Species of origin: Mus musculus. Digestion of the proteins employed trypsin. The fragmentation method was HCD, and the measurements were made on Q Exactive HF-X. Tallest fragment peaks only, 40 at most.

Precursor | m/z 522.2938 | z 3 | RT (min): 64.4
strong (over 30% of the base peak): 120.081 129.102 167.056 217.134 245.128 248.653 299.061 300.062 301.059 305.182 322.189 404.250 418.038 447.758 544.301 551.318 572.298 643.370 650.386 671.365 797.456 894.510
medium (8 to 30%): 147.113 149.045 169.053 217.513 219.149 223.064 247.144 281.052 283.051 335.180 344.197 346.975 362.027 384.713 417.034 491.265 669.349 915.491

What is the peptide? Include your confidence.
* VQRGMVPFVFVGTK, 99%

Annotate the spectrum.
{"147.113": "y1 +K", "305.182": "y3 +GT", "404.250": "y4 +V", "551.318": "y5 +F", "650.386": "y6 +V", "797.456": "y7 +F", "894.510": "y8 +P", "447.758": "y8++", "572.298": "b5", "671.365": "b6 +V", "384.713": "b7++ +P", "915.491": "b8 +F", "129.102": "y1-H2O", "544.301": "a5", "643.370": "a6", "217.134": "int. PF-CO", "219.149": "int. FV-CO", "245.128": "int. PF", "247.144": "int. FV", "344.197": "int. VPF", "491.265": "int. PFVF", "120.081": "immonium F"}